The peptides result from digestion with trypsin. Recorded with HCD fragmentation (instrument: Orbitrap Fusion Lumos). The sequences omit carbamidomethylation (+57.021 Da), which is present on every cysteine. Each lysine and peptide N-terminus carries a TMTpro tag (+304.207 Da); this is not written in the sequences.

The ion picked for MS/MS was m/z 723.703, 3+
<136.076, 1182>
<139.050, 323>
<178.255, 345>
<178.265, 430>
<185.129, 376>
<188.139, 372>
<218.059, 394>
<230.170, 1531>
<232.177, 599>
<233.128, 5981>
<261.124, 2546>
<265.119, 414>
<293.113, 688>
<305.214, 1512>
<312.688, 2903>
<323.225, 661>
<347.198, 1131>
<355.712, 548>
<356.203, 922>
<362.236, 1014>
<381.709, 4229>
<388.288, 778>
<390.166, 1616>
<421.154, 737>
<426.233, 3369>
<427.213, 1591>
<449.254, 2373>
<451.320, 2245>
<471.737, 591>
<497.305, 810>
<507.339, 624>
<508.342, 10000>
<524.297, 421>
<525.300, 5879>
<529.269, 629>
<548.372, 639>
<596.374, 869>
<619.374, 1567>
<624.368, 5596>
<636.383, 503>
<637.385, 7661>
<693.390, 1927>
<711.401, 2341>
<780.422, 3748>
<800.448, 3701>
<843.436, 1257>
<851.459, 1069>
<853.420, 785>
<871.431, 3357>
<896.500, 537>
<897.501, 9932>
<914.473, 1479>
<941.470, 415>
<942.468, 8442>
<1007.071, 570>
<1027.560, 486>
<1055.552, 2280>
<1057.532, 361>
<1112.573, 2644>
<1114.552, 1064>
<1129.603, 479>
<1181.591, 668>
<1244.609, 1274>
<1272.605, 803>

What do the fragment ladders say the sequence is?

The precursor m/z of 723.703 at charge 3+ translates to a neutral mass of 2168.087 Da.

y series, read from the C-terminus, beginning at water plus a proton (19.018):
y1 451.320: +432.302 = K(+304.21)
y2 508.342: +57.022 = G
y3 637.385: +129.043 = E
y4 800.448: +163.063 = Y
y5 897.501: +97.053 = P
y6 1057.532: +160.031 = C(+57.02)
y7 1114.552: +57.020 = G
The last y ion falls 1054.54 short of MH+, which corresponds to a gap, not read here

b-ion series, N-terminus onward, starting at 1.007 (a proton):
b1 362.236: +361.229 = G with the terminal +304.21
b2 525.300: +163.064 = Y
b3 624.368: +99.068 = V
b4 711.401: +87.033 = S
b5 871.431: +160.030 = C(+57.02)
b6 942.468: +71.037 = A
b7 1055.552: +113.084 = L/I
b8 1112.573: +57.021 = G
b9 1272.605: +160.032 = C(+57.02)

Matched peptide: GYVSCALGCPYEGK. Calculated mass: 2168.089 Da. These steps cannot tell L from I.

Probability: 0.99
Explained peaks: y2+ 508.342; y5+ 897.501; b6+ 942.468; y3+ 637.385; internal-PY-CO 233.128; b2+ 525.300; b3+ 624.368; y4+ 800.448; b5+ 871.431; b8+ 1112.573; internal-PY 261.124; y5++ 449.254; b4+ 711.401; b7+ 1055.552; y1+ 451.320; b4-H2O+ 693.390; internal-PYE 390.166; y3-H2O+ 619.374; intact tag 305.214; a6+ 914.473; a9+ 1244.609; a5+ 843.436; Y immonium 136.076; y7+ 1114.552; b1+ 362.236; a3+ 596.374; a2+ 497.305; b9+ 1272.605; b5-H2O+ 853.420; internal-CPY 421.154; internal-YE 293.113; y6++ 529.269; a7+ 1027.560; internal-YE-CO 265.119; internal-GC 218.059; internal-AL 185.129; y6+ 1057.532